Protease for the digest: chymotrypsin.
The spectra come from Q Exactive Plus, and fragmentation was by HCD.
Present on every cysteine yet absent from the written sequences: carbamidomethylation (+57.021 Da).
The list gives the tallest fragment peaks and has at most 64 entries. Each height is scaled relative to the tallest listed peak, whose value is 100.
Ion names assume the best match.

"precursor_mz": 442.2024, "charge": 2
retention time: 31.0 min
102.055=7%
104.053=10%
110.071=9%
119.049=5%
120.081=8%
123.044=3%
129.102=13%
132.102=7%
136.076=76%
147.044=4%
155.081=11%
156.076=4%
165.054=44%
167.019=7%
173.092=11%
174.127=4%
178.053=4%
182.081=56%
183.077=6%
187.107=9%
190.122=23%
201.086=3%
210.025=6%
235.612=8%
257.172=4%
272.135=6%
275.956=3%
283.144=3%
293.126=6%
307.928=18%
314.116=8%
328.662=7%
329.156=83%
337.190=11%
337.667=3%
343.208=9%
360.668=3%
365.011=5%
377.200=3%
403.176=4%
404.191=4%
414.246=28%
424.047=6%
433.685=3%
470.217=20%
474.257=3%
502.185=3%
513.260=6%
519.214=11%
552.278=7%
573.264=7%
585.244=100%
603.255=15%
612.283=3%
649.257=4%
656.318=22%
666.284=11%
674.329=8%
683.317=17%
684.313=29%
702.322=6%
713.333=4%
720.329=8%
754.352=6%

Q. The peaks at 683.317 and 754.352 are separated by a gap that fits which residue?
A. Spacing 71.035 -> alanine (A), residue mass 71.037.

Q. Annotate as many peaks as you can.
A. 182.081 y(1), 552.278 y(4), 683.317 y(5), 754.352 y(6), 201.086 b(2), 603.255 b(5), 702.322 b(6), 666.284 y(5)-NH3, 183.077 b(2)-H2O, 314.116 b(3)-H2O, 470.217 b(4)-H2O, 235.612 b(4)-H2O 2+, 585.244 b(5)-H2O, 293.126 b(5)-H2O 2+, 684.313 b(6)-H2O, 102.055 a(1), 173.092 a(2), 674.329 a(6), 433.685 p-NH3 2+, 272.135 int RD, 403.176 int MRD, 104.053 Imm-M, 136.076 Imm-Y

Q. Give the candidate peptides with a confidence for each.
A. EAMRDVY (confident, 99%)

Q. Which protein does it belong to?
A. Mitogen-activated protein kinase 3 (MAPK3, P27361), residues 113 to 119.